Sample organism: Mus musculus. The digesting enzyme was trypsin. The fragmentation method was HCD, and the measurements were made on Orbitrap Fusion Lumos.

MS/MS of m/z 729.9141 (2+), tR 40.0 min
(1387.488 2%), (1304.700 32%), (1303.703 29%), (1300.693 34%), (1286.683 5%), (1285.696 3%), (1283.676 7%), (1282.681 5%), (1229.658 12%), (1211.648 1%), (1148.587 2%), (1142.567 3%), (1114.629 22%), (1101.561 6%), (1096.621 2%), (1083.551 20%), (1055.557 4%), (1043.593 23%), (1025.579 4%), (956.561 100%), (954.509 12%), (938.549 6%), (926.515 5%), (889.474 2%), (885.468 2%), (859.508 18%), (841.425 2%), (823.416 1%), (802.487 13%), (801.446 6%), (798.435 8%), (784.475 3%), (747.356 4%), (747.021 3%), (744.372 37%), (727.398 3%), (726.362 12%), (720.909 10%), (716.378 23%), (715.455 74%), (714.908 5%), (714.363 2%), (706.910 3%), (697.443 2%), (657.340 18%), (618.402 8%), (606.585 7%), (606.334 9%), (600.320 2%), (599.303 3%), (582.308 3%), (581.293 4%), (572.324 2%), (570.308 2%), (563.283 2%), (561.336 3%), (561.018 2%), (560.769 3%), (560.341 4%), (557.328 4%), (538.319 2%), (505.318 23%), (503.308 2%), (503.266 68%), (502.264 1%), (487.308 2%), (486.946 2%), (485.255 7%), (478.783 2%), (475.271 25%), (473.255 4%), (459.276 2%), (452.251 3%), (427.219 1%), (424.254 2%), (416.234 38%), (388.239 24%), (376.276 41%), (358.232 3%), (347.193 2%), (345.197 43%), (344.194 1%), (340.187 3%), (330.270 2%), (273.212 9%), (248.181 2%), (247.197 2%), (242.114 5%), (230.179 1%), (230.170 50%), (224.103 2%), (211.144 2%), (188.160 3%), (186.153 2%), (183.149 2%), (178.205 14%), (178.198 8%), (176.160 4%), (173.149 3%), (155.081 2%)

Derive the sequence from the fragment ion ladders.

The 2+ precursor at m/z 729.9141 corresponds to a neutral mass of 1457.814 Da.

y ions, from the C-terminus, starting at water plus a proton (19.018):
y1 376.276: +357.258 = K(+229.16)
y2 505.318: +129.042 = E
y3 618.402: +113.084 = L/I
y4 715.455: +97.053 = P
y5 802.487: +87.032 = S
y6 859.508: +57.021 = G
y7 956.561: +97.053 = P
y8 1043.593: +87.032 = S
y9 1114.629: +71.036 = A
MH+ exceeds the last y ion by 344.19, corresponding to D with the terminal +229.16

b ladder from the N-terminus, baseline proton = 1.007:
b1 345.197: +344.190 = D with the terminal +229.16
b2 416.234: +71.037 = A
b3 503.266: +87.032 = S
b4 600.320: +97.054 = P
b5 657.340: +57.020 = G
b6 744.372: +87.032 = S
b7 841.425: +97.053 = P
b8 954.509: +113.084 = L/I
b9 1083.551: +129.042 = E
From the final b ion to the full peptide (MH+, water subtracted): 357.26 = K(+229.16)

The spectrum matches [+229.1629]-DASPGSPLEK[+229.1629], whose calculated mass is 1457.813 Da. Note that the steps do not separate L from I.

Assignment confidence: 99%
Assignments:
m/z 155.081: int(PG)
m/z 183.149: int(PL-CO)
m/z 211.144: int(PL)
m/z 224.103: int(SPG-H2O)
m/z 230.170: cleaved tag
m/z 242.114: int(SPG)
m/z 340.187: int(PLE)
m/z 345.197: b1
m/z 376.276: y1
m/z 388.239: a2
m/z 416.234: b2
m/z 427.219: int(SPLE)
m/z 452.251: int(PGSPL)
m/z 475.271: a3
m/z 478.783: y7^2+
m/z 485.255: b3-H2O
m/z 487.308: y2-H2O
m/z 503.266: b3
m/z 505.318: y2
m/z 572.324: a4
m/z 581.293: int(PGSPLE)
m/z 582.308: b4-H2O
m/z 600.320: b4
m/z 618.402: y3
m/z 657.340: b5
m/z 697.443: y4-H2O
m/z 715.455: y4
m/z 716.378: a6
m/z 720.909: prec-H2O^2+
m/z 726.362: b6-H2O
m/z 744.372: b6
m/z 784.475: y5-H2O
m/z 802.487: y5
m/z 823.416: b7-H2O
m/z 841.425: b7
m/z 859.508: y6
m/z 926.515: a8
m/z 938.549: y7-H2O
m/z 954.509: b8
m/z 956.561: y7
m/z 1025.579: y8-H2O
m/z 1043.593: y8
m/z 1055.557: a9
m/z 1083.551: b9
m/z 1096.621: y9-H2O
m/z 1114.629: y9